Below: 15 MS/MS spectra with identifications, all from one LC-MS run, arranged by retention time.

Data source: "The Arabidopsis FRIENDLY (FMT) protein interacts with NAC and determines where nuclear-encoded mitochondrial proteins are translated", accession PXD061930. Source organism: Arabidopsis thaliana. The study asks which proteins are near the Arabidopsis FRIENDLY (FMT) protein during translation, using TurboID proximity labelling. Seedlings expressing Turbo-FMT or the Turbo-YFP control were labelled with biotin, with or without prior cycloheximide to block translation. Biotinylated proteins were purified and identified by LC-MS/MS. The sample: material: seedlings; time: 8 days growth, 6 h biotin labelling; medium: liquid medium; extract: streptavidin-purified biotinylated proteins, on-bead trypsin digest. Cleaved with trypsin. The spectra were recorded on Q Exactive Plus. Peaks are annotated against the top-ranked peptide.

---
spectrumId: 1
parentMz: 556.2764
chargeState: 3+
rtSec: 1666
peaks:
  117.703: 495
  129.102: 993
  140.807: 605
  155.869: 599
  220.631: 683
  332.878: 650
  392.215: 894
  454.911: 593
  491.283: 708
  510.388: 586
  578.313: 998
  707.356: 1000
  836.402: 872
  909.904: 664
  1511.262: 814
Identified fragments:
129.10 b2++
392.22 y4
491.28 y5
578.31 y6
707.36 y7
836.40 y8
Proposed peptide: KKQEESTEESVGTSK
ID confidence: 90%
Modifications: none; Error: +1.0 ppm; Bond coverage: 6 of 14

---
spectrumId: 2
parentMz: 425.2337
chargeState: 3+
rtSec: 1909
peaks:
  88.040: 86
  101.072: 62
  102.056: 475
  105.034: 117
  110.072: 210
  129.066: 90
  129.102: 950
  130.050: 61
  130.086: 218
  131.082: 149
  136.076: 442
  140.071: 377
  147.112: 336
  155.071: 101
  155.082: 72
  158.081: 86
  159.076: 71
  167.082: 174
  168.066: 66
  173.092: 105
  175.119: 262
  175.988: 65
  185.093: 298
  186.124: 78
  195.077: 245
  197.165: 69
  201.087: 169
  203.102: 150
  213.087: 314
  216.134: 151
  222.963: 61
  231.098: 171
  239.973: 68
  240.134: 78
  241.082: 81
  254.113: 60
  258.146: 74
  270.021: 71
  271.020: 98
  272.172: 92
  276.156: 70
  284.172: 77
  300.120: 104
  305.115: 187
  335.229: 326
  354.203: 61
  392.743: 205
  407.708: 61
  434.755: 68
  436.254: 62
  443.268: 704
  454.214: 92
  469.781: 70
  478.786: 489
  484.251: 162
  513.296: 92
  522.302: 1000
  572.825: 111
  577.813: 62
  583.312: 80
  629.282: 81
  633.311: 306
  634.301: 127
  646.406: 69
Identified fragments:
88.04 imm. D
102.06 a1
131.08 int(SA-CO)
155.08 int(AT-H2O)
159.08 int(SA)
173.09 int(AT)
175.12 y1
203.10 a2
213.09 b2-H2O
231.10 b2
272.17 y2
300.12 b3-H2O
335.23 y5++
392.74 y6++
434.76 y7-NH3++
443.27 y7++
469.78 y8-H2O++
478.79 y8++
513.30 y9-H2O++
522.30 y9++
572.83 y10++
Proposed peptide: ETSATDLKRPR
ID confidence: 99%
Modifications: none; Error: +0.5 ppm; Bond coverage: 8 of 10

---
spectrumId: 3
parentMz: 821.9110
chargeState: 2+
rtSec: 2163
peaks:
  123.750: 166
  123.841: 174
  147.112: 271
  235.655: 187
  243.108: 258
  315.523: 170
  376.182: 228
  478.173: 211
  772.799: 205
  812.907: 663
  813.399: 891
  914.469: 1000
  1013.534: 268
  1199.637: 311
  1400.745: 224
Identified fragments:
147.11 y1
243.11 b2
376.18 y3
812.91 p-H2O++
813.40 p-NH3++
914.47 y8
1013.53 y9
1199.64 y11
Proposed peptide: QNNSSVVGERPVNDK
ID confidence: 90%
Modifications: none; Error: +0.2 ppm; Bond coverage: 6 of 14

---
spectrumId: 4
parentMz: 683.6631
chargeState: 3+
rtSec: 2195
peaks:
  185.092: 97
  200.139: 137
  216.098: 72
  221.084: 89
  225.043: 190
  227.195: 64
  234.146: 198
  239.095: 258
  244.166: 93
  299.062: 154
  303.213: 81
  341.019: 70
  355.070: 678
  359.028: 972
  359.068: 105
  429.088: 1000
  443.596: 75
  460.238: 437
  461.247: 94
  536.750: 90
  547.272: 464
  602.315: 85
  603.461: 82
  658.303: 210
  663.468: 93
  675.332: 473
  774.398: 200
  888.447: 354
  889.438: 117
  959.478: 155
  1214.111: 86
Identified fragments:
200.14 b2
234.15 y2
460.24 y4
536.75 b11-H2O++
547.27 y5
602.32 b6
658.30 y6-NH3
675.33 y6
774.40 y7
888.45 y8
959.48 y9
Proposed peptide: AKAETTASNTDANVQSPESK
ID confidence: 90%
Modifications: none; Error: +0.8 ppm; Bond coverage: 9 of 19

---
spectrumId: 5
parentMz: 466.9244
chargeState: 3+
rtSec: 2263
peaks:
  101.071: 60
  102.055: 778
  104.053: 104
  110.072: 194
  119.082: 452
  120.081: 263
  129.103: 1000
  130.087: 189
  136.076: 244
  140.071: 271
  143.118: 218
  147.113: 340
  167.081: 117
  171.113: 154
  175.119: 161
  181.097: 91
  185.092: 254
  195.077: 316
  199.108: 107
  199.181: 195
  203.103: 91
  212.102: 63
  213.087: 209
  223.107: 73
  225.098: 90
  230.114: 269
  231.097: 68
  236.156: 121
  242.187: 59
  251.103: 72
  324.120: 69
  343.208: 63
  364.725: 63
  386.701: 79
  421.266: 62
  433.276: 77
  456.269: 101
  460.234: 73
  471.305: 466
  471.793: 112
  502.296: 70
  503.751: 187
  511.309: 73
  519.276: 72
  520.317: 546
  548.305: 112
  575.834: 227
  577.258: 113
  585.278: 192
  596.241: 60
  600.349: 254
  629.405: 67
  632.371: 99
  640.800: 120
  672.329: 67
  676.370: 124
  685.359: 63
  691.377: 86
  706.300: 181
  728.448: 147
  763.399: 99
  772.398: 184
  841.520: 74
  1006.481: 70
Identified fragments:
102.06 a1
129.10 y1-H2O
130.09 y1-NH3
147.11 y1
203.10 a2
213.09 b2-H2O
231.10 b2
236.16 y4++
364.73 y6++
421.27 y7++
471.31 y4
471.79 y8++
511.31 y9-H2O++
520.32 y9++
575.83 y10-H2O++
600.35 y5
728.45 y6
841.52 y7
Proposed peptide: ETEPTLKEPARK
ID confidence: 99%
Modifications: none; Error: -0.1 ppm; Bond coverage: 8 of 11
Probable co-eluting peptide: TQYSFSHDASKK [z=3] - b2 230.11, y4 433.28, y5 548.31, y6 685.36, y7 772.40

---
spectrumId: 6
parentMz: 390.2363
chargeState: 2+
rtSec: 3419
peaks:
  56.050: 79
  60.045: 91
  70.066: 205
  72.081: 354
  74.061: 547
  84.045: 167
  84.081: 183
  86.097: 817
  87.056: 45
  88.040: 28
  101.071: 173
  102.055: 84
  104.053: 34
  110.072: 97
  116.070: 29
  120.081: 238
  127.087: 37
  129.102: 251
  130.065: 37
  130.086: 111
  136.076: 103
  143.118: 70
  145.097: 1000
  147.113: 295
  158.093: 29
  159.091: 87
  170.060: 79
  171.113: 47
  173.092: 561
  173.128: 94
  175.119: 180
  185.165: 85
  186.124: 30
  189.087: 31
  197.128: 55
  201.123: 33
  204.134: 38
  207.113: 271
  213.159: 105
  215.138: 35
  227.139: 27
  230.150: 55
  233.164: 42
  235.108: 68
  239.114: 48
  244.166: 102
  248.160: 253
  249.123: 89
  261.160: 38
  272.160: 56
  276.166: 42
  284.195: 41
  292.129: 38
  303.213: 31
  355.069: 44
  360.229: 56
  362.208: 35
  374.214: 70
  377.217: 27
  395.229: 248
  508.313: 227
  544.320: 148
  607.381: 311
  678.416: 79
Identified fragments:
72.08 imm. V
74.06 a1
84.08 imm. K-NH3
86.10 imm. L/I
120.08 imm. F
129.10 y1-H2O
130.09 y1-NH3
143.12 int(AV-CO)
145.10 a2
147.11 y1
171.11 int(AV)
173.09 b2
185.17 int(VL-CO)
213.16 int(VL)
230.15 y2-H2O
233.16 int(LF-CO)
244.17 a3
248.16 y2
249.12 int(FT)
261.16 int(LF)
272.16 b3
284.20 int(AVL)
360.23 int(VLF)
362.21 int(LFT)
377.22 y3-H2O
395.23 y3
508.31 y4
607.38 y5
678.42 y6
Proposed peptide: TAVLFTK
ID confidence: 99%
Modifications: none; Error: -1.1 ppm; Bond coverage: 6 of 6

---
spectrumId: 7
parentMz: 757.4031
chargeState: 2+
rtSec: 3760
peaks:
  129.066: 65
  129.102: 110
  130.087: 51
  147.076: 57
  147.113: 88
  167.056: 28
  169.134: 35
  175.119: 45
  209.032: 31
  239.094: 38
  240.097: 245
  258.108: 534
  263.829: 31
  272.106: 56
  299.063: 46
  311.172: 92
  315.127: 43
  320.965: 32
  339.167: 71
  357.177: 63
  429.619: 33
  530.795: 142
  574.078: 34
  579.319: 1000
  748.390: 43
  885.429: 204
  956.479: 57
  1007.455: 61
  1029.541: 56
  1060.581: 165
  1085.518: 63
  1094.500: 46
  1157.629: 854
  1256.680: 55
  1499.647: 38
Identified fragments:
129.10 y1-H2O
130.09 y1-NH3
147.11 y1
240.10 b2-H2O
258.11 b2
339.17 b3-H2O
357.18 b3
530.80 y9++
579.32 y10++
748.39 p-H2O++
1060.58 y9
1157.63 y10
Proposed peptide: EQVPPYERPALSK
ID confidence: 90%
Modifications: none; Error: -1.3 ppm; Bond coverage: 4 of 12

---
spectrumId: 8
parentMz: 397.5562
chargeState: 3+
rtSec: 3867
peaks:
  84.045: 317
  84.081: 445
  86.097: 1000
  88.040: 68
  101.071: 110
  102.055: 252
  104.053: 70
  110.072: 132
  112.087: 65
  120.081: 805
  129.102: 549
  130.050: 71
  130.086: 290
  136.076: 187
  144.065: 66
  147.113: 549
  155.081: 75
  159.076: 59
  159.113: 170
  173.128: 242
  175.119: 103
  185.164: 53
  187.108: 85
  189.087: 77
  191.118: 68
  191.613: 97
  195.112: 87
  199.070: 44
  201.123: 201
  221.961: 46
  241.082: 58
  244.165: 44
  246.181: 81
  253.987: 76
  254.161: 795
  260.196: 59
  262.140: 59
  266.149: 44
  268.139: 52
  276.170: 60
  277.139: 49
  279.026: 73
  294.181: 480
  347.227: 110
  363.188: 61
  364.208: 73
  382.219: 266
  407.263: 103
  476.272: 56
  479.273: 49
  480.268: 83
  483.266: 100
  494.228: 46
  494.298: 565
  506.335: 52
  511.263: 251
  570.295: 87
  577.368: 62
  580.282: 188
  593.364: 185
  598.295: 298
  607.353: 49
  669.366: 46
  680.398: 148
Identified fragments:
84.05 imm. E-H2O
84.08 imm. K-NH3
86.10 imm. L/I
101.07 imm. Q
102.06 imm. E
112.09 imm. R-NH3
120.08 imm. F
129.10 y1-H2O
130.09 y1-NH3
147.11 y1
159.11 int(SV-CO)
173.13 int(SL-CO)
187.11 int(SV)
191.61 b3++
201.12 int(SL)
254.16 b2
276.17 y2-H2O
294.18 y2
364.21 b3-H2O
382.22 b3
407.26 y3
483.27 a4
494.30 y4
511.26 b4
570.30 a5
580.28 b5-H2O
593.36 y5
598.30 b5
680.40 y6
Proposed peptide: RPQESVSLFK
ID confidence: 99%
Modifications: none; Error: +1.0 ppm; Bond coverage: 8 of 9

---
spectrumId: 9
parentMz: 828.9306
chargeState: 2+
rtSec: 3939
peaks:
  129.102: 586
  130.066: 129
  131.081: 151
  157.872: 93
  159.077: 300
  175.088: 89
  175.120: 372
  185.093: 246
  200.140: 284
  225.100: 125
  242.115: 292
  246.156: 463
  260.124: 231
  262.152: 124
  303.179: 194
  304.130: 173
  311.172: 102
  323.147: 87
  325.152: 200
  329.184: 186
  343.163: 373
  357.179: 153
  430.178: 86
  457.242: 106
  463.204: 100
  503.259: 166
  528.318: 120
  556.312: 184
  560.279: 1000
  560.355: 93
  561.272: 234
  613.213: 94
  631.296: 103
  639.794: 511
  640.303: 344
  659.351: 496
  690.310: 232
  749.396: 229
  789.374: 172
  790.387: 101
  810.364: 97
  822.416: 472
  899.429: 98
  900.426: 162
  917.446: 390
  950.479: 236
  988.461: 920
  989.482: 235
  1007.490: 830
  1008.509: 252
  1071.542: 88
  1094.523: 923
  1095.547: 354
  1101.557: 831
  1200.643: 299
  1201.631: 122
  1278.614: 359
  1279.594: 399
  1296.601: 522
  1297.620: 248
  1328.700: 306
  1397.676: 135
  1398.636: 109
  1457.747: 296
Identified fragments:
175.12 y1
200.14 b2
303.18 y2
311.17 b3-H2O
329.18 b3
357.18 int(EQV)
457.24 b4
528.32 a5
556.31 b5
561.27 y4
690.31 y5
789.37 y6
899.43 y7-H2O
900.43 y7-NH3
917.45 y7
988.46 y8
1101.56 y9
1200.64 y10
1328.70 y11
1457.75 y12
Proposed peptide: AKEQVLAQVEEEQR
ID confidence: 99%
Modifications: none; Error: -0.7 ppm; Bond coverage: 11 of 13

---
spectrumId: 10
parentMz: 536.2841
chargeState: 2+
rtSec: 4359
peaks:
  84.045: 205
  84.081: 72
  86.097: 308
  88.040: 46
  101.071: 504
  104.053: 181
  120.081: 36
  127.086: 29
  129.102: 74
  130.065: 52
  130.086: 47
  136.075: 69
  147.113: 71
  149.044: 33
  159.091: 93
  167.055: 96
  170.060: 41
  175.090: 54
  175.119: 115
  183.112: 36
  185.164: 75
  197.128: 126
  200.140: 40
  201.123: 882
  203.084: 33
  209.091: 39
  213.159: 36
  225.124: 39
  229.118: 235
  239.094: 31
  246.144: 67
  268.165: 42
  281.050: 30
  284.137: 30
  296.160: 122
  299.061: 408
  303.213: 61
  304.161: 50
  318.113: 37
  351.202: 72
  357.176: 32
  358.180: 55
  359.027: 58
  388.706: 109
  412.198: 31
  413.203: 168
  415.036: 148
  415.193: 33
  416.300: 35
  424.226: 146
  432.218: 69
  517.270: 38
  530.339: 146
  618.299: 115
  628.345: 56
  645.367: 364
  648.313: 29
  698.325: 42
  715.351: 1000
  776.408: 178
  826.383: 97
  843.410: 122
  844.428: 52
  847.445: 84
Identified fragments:
84.05 a1
84.08 imm. K-NH3
86.10 imm. L/I
88.04 imm. D
101.07 imm. Q
104.05 imm. M
129.10 y1-H2O
130.09 y1-NH3
147.11 y1
197.13 a2
225.12 b2
268.17 a3
296.16 b3
303.21 y2
318.11 int(AMD)
388.71 y6++
416.30 y3
424.23 y7++
530.34 y4
628.35 y5-NH3
645.37 y5
776.41 y6
847.45 y7
Proposed peptide: [Gln->pyro-Glu]-QLAMDNIRK
ID confidence: 99%
Modifications: cyclisation to pyroglutamate on the N-terminus; Error: -0.6 ppm; Bond coverage: 7 of 8
Probable co-eluting peptide: DIQPWQER [z=2] - y1 175.12, b2 229.12, y2 304.16, b3 357.18, y3 432.22, y4 618.30, y5 715.35, y6 843.41

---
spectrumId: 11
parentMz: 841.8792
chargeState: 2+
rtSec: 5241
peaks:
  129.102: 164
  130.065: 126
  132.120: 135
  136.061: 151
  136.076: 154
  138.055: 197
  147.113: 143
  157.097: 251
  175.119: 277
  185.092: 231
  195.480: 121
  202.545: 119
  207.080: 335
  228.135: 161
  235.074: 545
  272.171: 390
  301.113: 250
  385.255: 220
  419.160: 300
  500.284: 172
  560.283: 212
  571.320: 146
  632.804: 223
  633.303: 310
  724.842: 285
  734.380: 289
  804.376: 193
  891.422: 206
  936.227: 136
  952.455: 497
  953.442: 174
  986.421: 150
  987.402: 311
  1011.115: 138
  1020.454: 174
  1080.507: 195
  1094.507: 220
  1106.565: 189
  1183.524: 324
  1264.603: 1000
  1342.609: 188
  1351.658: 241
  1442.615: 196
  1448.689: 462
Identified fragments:
136.08 imm. Y
157.10 int(SP-CO)
175.12 y1
185.09 int(SP)
207.08 a2
235.07 b2
272.17 y2
385.26 y3
419.16 b4
500.28 y4
571.32 y5
632.80 y11++
633.30 y11++ isotope
724.84 y13++
734.38 y6
952.46 y8
1080.51 y9
1264.60 y11
1448.69 y13
Proposed peptide: M[Oxidation]SPSPSQSMYADIPR
ID confidence: 99%
Modifications: oxidation on M1; Error: -0.1 ppm; Bond coverage: 10 of 14

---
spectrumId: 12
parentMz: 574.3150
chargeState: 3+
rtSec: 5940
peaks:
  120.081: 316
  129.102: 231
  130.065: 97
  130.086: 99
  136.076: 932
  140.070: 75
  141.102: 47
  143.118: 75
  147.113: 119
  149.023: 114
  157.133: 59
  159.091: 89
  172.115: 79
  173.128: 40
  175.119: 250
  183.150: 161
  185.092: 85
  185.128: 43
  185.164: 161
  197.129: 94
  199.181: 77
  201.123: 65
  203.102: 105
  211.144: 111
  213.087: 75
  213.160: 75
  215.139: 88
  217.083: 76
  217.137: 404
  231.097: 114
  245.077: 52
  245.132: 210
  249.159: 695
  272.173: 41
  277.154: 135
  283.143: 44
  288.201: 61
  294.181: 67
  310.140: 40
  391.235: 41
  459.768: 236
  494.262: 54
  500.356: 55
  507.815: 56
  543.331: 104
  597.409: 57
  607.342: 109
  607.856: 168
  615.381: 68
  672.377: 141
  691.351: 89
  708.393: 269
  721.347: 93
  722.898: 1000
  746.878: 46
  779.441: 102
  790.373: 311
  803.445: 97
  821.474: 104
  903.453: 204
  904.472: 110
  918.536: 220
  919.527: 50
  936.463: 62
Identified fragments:
120.08 imm. F
136.08 imm. Y
175.12 y1
185.16 int(VI-CO)
197.13 int(PV)
203.10 int(TE-CO)
213.09 int(TE-H2O)
213.16 int(VI)
215.14 int(IT)
231.10 int(TE)
249.16 a2
277.15 b2
288.20 y2
500.36 y4
507.82 y9++
543.33 y10++
597.41 y5
607.86 y11++
672.38 y12++
722.90 y13++
779.44 y14++
Proposed peptide: YITEEAFGGRPVIIR
ID confidence: 99%
Modifications: none; Error: -4.4 ppm; Bond coverage: 10 of 14

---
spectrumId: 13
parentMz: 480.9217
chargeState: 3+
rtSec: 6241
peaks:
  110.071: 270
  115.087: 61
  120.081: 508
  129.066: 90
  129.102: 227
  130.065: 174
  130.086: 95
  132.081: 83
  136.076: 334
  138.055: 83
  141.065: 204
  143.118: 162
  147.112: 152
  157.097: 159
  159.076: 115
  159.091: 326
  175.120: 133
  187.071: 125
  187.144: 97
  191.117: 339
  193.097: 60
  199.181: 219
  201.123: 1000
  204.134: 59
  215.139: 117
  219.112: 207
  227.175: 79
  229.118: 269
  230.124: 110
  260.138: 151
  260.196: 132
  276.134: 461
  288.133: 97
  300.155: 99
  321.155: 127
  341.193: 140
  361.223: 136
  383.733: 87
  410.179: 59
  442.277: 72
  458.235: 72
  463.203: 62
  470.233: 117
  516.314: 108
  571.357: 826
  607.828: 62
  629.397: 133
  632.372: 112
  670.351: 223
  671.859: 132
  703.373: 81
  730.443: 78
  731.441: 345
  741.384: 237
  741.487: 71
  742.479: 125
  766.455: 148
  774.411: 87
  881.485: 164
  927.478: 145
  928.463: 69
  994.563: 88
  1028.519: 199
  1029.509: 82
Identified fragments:
110.07 imm. H
129.10 y1-H2O
130.09 y1-NH3
147.11 y1
159.08 a2
159.09 imm. W
187.07 b2
204.13 y2
300.16 b3
341.19 y3
470.23 y4
670.35 y6
741.38 y7
1028.52 y9
Proposed peptide: ADIITWASLEHGK
ID confidence: 99%
Modifications: none; Error: +1.7 ppm; Bond coverage: 9 of 12

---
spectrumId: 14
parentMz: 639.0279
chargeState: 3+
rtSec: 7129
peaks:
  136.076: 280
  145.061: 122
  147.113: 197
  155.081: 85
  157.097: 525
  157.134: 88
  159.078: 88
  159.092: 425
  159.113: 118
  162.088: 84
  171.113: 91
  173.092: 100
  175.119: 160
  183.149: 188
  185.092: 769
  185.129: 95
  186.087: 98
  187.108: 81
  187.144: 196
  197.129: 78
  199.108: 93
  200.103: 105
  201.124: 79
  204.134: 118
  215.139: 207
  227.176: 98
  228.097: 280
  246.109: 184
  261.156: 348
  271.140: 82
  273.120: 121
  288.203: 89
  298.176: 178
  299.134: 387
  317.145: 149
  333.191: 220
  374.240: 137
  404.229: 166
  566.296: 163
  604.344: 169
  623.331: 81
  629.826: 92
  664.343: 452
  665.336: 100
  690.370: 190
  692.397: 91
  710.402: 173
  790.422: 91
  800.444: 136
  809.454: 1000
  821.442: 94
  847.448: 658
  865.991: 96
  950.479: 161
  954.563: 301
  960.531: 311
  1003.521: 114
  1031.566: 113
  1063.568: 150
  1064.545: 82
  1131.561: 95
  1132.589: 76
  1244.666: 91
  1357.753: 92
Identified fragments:
147.11 y1
157.10 a2
185.09 b2
187.11 y2-NH3
204.13 y2
261.16 y3
298.18 b3
374.24 y4
664.34 int(PTPRPD)
710.40 y13++
800.44 y15-H2O++
809.45 y15++
865.99 y16++
954.56 y9
Proposed peptide: SPIPTPRPDPIEQILGGK
ID confidence: 90%
Modifications: none; Error: +2.3 ppm; Bond coverage: 8 of 17

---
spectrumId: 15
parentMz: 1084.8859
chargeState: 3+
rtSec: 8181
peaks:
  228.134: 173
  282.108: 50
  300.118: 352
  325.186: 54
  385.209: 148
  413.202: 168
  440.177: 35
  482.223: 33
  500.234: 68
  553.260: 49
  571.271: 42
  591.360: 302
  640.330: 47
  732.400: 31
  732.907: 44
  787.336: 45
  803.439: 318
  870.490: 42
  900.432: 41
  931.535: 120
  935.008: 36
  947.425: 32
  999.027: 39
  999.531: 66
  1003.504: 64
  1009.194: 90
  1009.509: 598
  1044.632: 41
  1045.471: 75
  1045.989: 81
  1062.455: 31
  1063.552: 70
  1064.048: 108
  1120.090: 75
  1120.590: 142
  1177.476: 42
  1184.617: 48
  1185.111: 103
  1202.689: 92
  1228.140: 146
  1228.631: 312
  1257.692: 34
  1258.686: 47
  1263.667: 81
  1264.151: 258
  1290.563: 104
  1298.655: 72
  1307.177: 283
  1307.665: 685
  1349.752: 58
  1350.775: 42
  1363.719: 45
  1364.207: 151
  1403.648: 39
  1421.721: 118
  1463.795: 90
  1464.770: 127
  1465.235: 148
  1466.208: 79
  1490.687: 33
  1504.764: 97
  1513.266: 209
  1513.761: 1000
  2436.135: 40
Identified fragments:
228.13 b2
282.11 int(PSD-H2O)
300.12 int(PSD)
325.19 b3
413.20 int(LPSD)
500.23 int(PSDIS)
571.27 int(PSDISA)
591.36 y5
640.33 b6
732.40 y13++
732.91 y13++ isotope
803.44 y7
931.54 y8
999.03 y17++
999.53 y17++ isotope
1044.63 y9
1045.47 b19-H2O++
1045.99 b19-NH3++
1063.55 y18++
1064.05 y18++ isotope
1120.09 y19++
1120.59 y19++ isotope
1184.62 y20++
1185.11 y20++ isotope
1202.69 y11
1228.14 y21++
1263.67 y22++
1298.66 y23-NH3++
1307.18 y23++
1349.75 y12
1363.72 y24++
1463.80 y13
1504.76 y27-NH3++
1513.27 y27++
Proposed peptide: NLPSDISASEIEEEFKNFGTIKPDGVFLR
ID confidence: 99%
Modifications: none; Error: +0.3 ppm; Bond coverage: 17 of 28